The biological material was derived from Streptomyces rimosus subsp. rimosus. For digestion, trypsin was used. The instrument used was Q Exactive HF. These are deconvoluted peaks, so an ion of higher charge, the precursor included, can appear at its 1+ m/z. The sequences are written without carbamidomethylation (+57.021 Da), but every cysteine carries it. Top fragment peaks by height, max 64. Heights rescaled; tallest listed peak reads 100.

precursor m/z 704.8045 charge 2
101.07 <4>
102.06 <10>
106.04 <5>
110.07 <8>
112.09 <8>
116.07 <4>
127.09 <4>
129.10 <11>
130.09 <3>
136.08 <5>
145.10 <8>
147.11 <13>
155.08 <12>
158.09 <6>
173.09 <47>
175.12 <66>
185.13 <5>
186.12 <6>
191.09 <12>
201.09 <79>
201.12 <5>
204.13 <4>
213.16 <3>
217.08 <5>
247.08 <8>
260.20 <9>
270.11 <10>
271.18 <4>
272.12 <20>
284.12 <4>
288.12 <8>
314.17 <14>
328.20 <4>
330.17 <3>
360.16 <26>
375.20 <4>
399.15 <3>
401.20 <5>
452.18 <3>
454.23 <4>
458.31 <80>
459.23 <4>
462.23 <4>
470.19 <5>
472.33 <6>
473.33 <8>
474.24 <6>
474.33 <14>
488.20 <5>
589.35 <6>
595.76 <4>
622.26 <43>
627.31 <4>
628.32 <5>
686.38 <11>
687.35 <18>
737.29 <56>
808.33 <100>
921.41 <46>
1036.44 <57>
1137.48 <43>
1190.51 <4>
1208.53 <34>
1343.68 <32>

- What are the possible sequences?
  AEATDLADCSAER (high)

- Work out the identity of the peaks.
  808.33: y7 | 201.09: b2 | 175.12: y1 | 1036.44: y9 | 737.29: y6 | 173.09: a2 | 921.41: y8 | 1137.48: y10 | 622.26: y5 | 1208.53: y11 | 272.12: b3 | 102.06: immonium E | 270.11: internal ATD-18 | 288.12: internal ATD | 112.09: immonium R-17 | 158.09: y1-17 | 185.13: internal LA | 401.20: internal ATDL | 488.20: b5 | 217.08: internal TD | 470.19: b5-18 | 462.23: y4 | 1190.51: y11-18 | 595.76: y11-18(2+) | 375.20: y3 | 330.17: internal TDL

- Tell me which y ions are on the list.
  y1, y3, y4, y5, y6, y7, y8, y9, y10 and y11.

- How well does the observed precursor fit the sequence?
  The error is +0.6 ppm, given a calculated m/z of 704.8041.